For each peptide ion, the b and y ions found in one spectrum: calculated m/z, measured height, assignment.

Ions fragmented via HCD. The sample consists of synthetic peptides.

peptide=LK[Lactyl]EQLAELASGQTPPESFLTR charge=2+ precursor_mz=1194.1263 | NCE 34
BEGIN PEAKS
175.119; 27 y1+,
314.207; 43 b2+,
443.250; 16 b3+,
536.319; 12 y4+,
571.309; 11 b4+,
849.446; 11 y7+,
884.472; 19 b7+,
946.499; 100 y8+,
1047.547; 26 y9+,
1232.627; 48 y11+,
1319.659; 67 y12+,
1390.696; 54 y13+,
1503.780; 27 y14+,
1632.823; 28 y15+,
1703.860; 24 y16+,
1816.944; 11 y17+
END PEAKS

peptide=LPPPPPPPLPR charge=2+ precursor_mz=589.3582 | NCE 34
BEGIN PEAKS
175.119; 5 y1+,
211.144; 20 b2+,
272.172; 1 y2+,
290.184; 7 y5++,
308.197; 5 b3+,
338.711; 19 y6++,
387.237; 28 y7++,
405.250; 2 b4+,
435.763; 38 y8++,
482.309; 2 y4+,
484.290; 33 y9++,
502.302; 1 b5+,
532.816; 20 y10++,
579.361; 8 y5+,
599.355; 1 b6+,
676.414; 16 y6+,
696.408; 1 b7+,
773.467; 35 y7+,
870.520; 44 y8+,
967.572; 100 y9+,
1064.625; 1 y10+
END PEAKS

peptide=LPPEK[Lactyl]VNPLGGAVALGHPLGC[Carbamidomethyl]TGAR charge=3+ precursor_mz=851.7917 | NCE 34
BEGIN PEAKS
175.119; 55 y1+,
211.144; 100 b2+,
303.178; 16 y3+,
404.225; 8 y4+,
437.239; 14 b4+,
474.263; 19 b8++,
513.251; 50 y10++,
559.316; 6 b10++,
587.827; 14 b11++,
621.277; 14 y6+,
623.346; 56 b12++,
637.356; 35 b5+,
672.880; 7 b13++,
736.424; 33 b6+,
747.386; 7 y16++,
850.467; 48 b7+,
947.520; 9 b8+,
1025.495; 63 y10+,
1060.604; 9 b9+,
1245.684; 15 b12+,
1415.789; 17 b14+,
1436.743; 21 y15+,
1493.764; 28 y16+
END PEAKS

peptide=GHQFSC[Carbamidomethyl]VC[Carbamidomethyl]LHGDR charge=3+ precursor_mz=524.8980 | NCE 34
BEGIN PEAKS
174.087; 1 y3++,
175.119; 47 y1+,
195.088; 100 b2+,
242.617; 21 y4++,
279.127; 1 b5++,
290.146; 5 y2+,
299.159; 3 y5++,
323.146; 23 b3+,
347.167; 50 y3+,
359.142; 1 b6++,
379.174; 8 y6++,
408.677; 2 b7++,
428.708; 5 y7++,
470.215; 13 b4+,
484.226; 70 y4+,
508.724; 9 y8++,
552.240; 12 y9++,
557.247; 6 b5+,
597.310; 40 y5+,
625.774; 8 y10++,
642.274; 7 b11++,
689.803; 2 y11++,
717.277; 8 b6+,
757.341; 70 y6+,
758.333; 25 y12++,
816.346; 7 b7+,
856.409; 26 y7+,
976.376; 5 b8+,
1016.440; 15 y8+,
1089.460; 1 b9+,
1103.472; 29 y9+,
1250.541; 3 y10+
END PEAKS

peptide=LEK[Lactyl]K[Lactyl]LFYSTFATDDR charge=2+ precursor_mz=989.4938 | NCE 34
BEGIN PEAKS
175.119; 69 y1+,
243.134; 12 b2+,
290.146; 73 y2+,
405.173; 9 y3+,
443.250; 56 b3+,
506.221; 10 y4+,
577.258; 16 y5+,
643.366; 10 b4+,
724.326; 11 y6+,
756.450; 3 b5+,
825.374; 15 y7+,
912.406; 51 y8+,
1075.469; 72 y9+,
1222.537; 100 y10+,
1335.622; 84 y11+,
1401.730; 3 b10+,
1535.738; 27 y12+,
1735.854; 7 y13+
END PEAKS

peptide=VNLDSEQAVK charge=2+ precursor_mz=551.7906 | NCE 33
BEGIN PEAKS
147.113; 27 y1+,
214.119; 91 b2+,
246.181; 10 y2+,
317.218; 16 y3+,
327.203; 6 b3+,
442.230; 3 b4+,
445.235; 1 y8++,
445.277; 13 y4+,
574.320; 10 y5+,
661.352; 65 y6+,
776.378; 99 y7+,
786.363; 2 b7+,
857.400; 4 b8+,
889.463; 100 y8+,
1003.505; 44 y9+
END PEAKS

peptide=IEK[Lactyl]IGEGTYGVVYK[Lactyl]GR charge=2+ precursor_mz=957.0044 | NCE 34
BEGIN PEAKS
175.119; 7 y1+,
232.140; 9 y2+,
243.134; 6 b2+,
432.257; 9 y3+,
443.250; 65 b3+,
556.334; 2 b4+,
595.320; 20 y4+,
613.356; 1 b5+,
694.388; 16 y5+,
793.457; 4 y6+,
850.478; 20 y7+,
1013.541; 17 y8+,
1114.589; 13 y9+,
1171.611; 47 y10+,
1300.653; 14 y11+,
1357.675; 100 y12+,
1470.759; 39 y13+,
1670.875; 4 y14+
END PEAKS

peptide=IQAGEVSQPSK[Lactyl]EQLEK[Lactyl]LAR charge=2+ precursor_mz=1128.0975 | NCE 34
BEGIN PEAKS
175.119; 15 y1+,
242.150; 26 b2+,
246.156; 7 y2+,
313.187; 6 b3+,
359.240; 7 y3+,
370.208; 4 b4+,
499.251; 4 b5+,
559.356; 13 y4+,
598.320; 6 b6+,
688.399; 7 y5+,
721.896; 3 y11++,
801.483; 5 y6+,
929.541; 8 y7+,
1058.584; 10 y8+,
1258.700; 4 y9+,
1345.732; 5 y10+,
1442.785; 100 y11+,
1570.844; 5 y12+,
1657.875; 33 y13+,
1756.944; 7 y14+
END PEAKS

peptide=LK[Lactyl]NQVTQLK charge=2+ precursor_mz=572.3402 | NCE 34
BEGIN PEAKS
147.113; 16 y1+,
260.197; 13 y2+,
314.207; 34 b2+,
388.255; 9 y3+,
428.250; 7 b3+,
489.303; 37 y4+,
499.287; 2 b8++,
515.798; 8 y8++,
556.309; 6 b4+,
588.372; 20 y5+,
655.377; 3 b5+,
716.430; 16 y6+,
756.425; 1 b6+,
830.473; 100 y7+,
884.484; 1 b7+,
1030.589; 17 y8+
END PEAKS

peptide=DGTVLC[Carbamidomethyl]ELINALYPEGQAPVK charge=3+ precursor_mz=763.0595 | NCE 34
BEGIN PEAKS
147.113; 8 y1+,
173.056; 1 b2+,
246.181; 2 y2+,
274.103; 13 b3+,
300.179; 1 y6++,
343.234; 27 y3+,
373.172; 5 b4+,
413.227; 35 y8++,
414.271; 15 y4+,
486.256; 5 b5+,
494.759; 3 y9++,
542.330; 2 y5+,
599.351; 21 y6+,
646.286; 6 b6+,
728.394; 17 y7+,
775.329; 5 b7+,
825.446; 100 y8+,
888.413; 14 b8+,
988.510; 26 y9+,
1001.497; 7 b9+,
1101.594; 4 y10+,
1115.540; 4 b10+,
1186.577; 23 b11+,
1286.674; 3 y12+
END PEAKS